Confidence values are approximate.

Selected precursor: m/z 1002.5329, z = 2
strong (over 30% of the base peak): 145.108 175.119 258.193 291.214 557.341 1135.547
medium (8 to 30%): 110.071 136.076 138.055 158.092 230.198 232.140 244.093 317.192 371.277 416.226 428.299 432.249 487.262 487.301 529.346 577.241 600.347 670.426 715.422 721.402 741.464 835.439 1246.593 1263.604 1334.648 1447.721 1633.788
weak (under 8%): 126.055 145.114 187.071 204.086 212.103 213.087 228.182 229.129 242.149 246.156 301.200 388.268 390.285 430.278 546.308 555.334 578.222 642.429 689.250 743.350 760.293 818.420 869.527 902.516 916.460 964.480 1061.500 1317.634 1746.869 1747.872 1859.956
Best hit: [+144.1021]-LLGEIAQGNENYAGIAAR (99%)
Chemical formula: C84[13C]3H142N25[15N]O28 | Monoisotopic mass: 2003.0558 Da | Intensity explained: 73% | Bonds covered: 15 of 17 | Source protein: Talin-1 (Tln1, P26039) | Location: 1105-1122 | Species: Mus musculus | Stretches of unproven order: G8-N9, Y12-A13
Peak labels:
136.076 → immonium Y
145.108 → cleaved tag
158.092 → y1-17
175.119 → y1
187.071 → int GE
229.129 → y2-17
230.198 → a1
242.149 → int AGI
244.093 → int NE
246.156 → y2
258.193 → b1
317.192 → y3
371.277 → b2
428.299 → b3
430.278 → y4
487.301 → y5
529.346 → a4
557.341 → b4
642.429 → a5
670.426 → b5
721.402 → y7
741.464 → b6
818.420 → y8-17
835.439 → y8
869.527 → b7
964.480 → y9
1061.500 → y10-17
1135.547 → y11
1246.593 → y12-17
1263.604 → y12
1317.634 → y13-17
1334.648 → y13
1447.721 → y14
1633.788 → y16
1746.869 → y17
1747.872 → y17+i

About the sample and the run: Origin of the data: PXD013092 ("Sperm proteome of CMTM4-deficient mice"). The sample analysed here came from Mus musculus. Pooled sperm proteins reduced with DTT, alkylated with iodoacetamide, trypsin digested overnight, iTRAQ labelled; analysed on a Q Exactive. Conditions of this sample: material: sperm; itraq mix: Cmtm4 knockout and wild type. The protease here was trypsin. MS/MS acquired on Q Exactive.